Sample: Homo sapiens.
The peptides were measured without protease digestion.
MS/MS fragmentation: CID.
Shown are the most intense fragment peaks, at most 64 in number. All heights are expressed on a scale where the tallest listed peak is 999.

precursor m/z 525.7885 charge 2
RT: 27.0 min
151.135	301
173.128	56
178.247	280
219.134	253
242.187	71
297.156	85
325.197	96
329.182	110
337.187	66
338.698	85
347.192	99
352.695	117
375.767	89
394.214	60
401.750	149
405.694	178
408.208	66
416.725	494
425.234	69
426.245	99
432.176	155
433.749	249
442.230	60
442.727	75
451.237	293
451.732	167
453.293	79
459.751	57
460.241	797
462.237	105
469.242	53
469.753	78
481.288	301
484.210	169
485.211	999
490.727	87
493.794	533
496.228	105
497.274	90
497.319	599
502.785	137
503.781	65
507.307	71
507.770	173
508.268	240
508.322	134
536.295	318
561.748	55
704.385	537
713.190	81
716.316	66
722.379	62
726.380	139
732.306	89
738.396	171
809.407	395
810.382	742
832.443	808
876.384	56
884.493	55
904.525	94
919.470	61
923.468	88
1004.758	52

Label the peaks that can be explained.
832.443 is b8 | 460.241 is b9(2+) | 704.385 is b7 | 416.725 is b8(2+) | 536.295 is b5 | 451.237 is b9-H2O(2+) | 219.134 is y2 | 451.732 is b9-NH3(2+) | 726.380 is y7 | 352.695 is b7(2+) | 329.182 is y3-H2O | 347.192 is y3 | 325.197 is b3 | 497.274 is y5-H2O | 297.156 is int(PAQ) | 408.208 is b8-NH3(2+) | 919.470 is b9

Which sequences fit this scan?
APRPNPAQSL
Confidence: confident
Runners-up: none found